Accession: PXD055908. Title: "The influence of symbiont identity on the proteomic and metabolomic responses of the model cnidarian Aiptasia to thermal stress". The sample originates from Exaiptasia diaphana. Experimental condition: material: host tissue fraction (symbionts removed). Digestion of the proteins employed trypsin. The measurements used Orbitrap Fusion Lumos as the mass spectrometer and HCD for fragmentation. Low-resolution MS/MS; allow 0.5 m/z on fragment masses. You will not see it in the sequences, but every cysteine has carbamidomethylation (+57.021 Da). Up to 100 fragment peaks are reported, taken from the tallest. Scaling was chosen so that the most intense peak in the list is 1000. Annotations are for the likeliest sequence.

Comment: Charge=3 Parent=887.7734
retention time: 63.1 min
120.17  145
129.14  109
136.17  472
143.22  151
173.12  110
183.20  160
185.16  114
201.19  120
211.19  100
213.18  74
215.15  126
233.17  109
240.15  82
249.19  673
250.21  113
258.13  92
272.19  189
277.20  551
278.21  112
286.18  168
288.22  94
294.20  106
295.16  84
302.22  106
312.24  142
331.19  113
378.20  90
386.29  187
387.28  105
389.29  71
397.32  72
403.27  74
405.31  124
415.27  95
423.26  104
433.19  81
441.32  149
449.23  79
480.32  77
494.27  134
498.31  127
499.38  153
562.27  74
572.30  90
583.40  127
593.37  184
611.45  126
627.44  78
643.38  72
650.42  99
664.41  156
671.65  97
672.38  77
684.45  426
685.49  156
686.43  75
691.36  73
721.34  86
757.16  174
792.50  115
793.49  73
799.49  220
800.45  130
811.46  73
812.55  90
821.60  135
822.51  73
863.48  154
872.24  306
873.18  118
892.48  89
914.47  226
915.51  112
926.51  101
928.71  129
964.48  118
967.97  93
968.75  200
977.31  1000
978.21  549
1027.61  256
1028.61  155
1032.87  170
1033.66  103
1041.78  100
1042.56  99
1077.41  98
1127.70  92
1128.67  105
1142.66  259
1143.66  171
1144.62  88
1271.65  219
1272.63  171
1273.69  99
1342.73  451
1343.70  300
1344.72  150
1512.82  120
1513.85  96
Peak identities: 272.19: y2 +PR, 386.29: y3 +N, 499.38: y4 +I, 627.44: y5 +K, 684.45: y6 +G, 799.49: y7 +D, 914.47: y8 +D, 1027.61: y9 +I, 1142.66: y10 +D, 1271.65: y11 +E, 1342.73: y12 +A, 1512.82: y14 +GI, 757.16: y14(2+), 821.60: y15(2+) +E, 872.24: y16(2+) +T, 928.71: y17(2+) +L, 977.31: y18(2+) +P, 1041.78: y19(2+) +E, 1077.41: y20(2+) +A, 1127.70: y21(2+) +T, 277.20: b2 +LY, 562.27: b5-18, 691.36: b6-18, 249.19: a2, 136.17: imm(Y), 685.49: y6 isotope, 800.45: y7 isotope, 915.51: y8 isotope, 1028.61: y9 isotope, 1143.66: y10 isotope, 1272.63: y11 isotope, 1343.70: y12 isotope, 1513.85: y14 isotope
Likeliest peptide: LYMTAEPLTEGIAEDIDDGKINPR
Confidence: 99%
Calculated mass: 2660.3003 Da
Precursor error: -0.7 ppm
Share of listed intensity explained: 51%
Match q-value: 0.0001
Precursor neutral mass: 2660.298 Da